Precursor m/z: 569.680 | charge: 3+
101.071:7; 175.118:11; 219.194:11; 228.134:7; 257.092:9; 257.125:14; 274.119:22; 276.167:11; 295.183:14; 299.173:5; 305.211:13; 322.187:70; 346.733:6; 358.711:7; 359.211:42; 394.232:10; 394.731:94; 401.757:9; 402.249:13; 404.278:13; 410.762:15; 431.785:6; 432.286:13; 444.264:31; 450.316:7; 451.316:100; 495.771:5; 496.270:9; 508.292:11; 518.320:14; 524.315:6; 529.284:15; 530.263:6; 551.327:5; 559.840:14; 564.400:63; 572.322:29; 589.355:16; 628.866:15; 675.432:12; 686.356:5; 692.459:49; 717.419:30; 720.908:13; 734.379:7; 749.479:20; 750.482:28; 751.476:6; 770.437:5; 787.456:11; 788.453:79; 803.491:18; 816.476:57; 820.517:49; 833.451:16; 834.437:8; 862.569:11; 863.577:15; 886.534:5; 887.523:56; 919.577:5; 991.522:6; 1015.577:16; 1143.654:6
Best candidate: [iTRAQ8plex]-NVAQAVQQLK[iTRAQ8plex]
Probability: 0.98
Runners-up: none close
Backbone bonds with an ion: 8 of 9 | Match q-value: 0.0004 | Protein's organism: Phaeodactylum tricornutum | Neutral mass: 1706.018 Da
Assignments:
| m/z | ion |
|---|---|
| 451.316 | y1 |
| 564.400 | y2 |
| 692.459 | y3 |
| 346.733 | y3^2 |
| 820.517 | y4 |
| 410.762 | y4^2 |
| 919.577 | y5 |
| 559.840 | y7^2 |
| 518.320 | b2 |
| 589.355 | b3 |
| 717.419 | b4 |
| 788.453 | b5 |
| 887.523 | b6 |
| 1015.577 | b7 |
| 675.432 | y3-17 |
| 803.491 | y4-17 |
| 402.249 | y4-17^2 |
| 551.327 | y7-17^2 |
| 770.437 | b5-18 |
| 228.134 | int VQ |
| 257.125 | int QQ |
| 299.173 | int VAQ |
| 101.071 | imm. Q |
| 305.211 | tag ion |

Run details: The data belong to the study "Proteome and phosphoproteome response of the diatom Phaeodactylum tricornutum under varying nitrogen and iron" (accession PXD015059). This one is from Phaeodactylum tricornutum. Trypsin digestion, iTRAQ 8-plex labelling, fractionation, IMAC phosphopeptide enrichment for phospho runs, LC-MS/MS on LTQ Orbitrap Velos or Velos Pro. Recorded for this sample: material: cells. Digestion of the proteins employed trypsin. The instrument used was LTQ Orbitrap Velos.